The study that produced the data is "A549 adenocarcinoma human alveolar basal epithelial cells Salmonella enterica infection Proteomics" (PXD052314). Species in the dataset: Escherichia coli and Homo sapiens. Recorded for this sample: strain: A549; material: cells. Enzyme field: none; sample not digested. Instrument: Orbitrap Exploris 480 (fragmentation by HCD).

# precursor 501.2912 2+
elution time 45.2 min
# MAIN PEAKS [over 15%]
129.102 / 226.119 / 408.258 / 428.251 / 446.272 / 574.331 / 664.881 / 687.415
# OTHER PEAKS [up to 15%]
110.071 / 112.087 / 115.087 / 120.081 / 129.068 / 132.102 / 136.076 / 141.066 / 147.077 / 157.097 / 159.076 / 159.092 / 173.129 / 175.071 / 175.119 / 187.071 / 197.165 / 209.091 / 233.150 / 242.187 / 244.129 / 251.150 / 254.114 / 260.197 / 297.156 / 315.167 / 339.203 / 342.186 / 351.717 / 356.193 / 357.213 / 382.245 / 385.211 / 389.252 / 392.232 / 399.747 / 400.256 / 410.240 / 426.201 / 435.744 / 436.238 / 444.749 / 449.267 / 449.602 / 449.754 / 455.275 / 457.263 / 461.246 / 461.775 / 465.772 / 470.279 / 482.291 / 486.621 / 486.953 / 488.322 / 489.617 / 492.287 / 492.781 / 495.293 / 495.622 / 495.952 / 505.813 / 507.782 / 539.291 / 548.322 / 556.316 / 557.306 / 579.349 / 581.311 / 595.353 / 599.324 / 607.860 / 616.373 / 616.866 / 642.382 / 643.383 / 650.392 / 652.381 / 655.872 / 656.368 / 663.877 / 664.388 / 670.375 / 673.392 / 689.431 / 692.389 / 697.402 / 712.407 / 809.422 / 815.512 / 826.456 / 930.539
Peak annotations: 574.331 -> y5 | 687.415 -> y6 | 446.272 -> y4 | 408.258 -> y7^2 | 428.251 -> b4 | 244.129 -> DK internal | 297.156 -> b3-18 | 815.512 -> y7 | 465.772 -> y8^2 | 315.167 -> b3 | 557.306 -> y5-17 | 410.240 -> b4-18 | 492.287 -> precursor-18^2 | 492.781 -> precursor-17^2 | 187.071 -> b2 | 400.256 -> a4 | 399.747 -> y7-17^2 | 159.076 -> a2 | 435.744 -> b8^2 | 233.150 -> y2 | 357.213 -> DKI internal | 930.539 -> y8 | 342.186 -> QGR internal | 389.252 -> y3 | 112.087 -> imm(R-17) | 132.102 -> y1 | 457.263 -> y8-17^2 | 242.187 -> KI internal | 455.275 -> IQGR internal
Plausible peptides:
- ADKIQGRTI (99%)
Modified residues: none; Formula: C42H76N14O14; Monoisotopic mass: 1000.5665 Da; Intensity explained: 56%; Bonds covered: 8 of 8; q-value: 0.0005; From protein: Aldehyde dehydrogenase 1A1 (ALDH1A1, P00352); Taxon: Homo sapiens; Precursor neutral mass: 1000.568 Da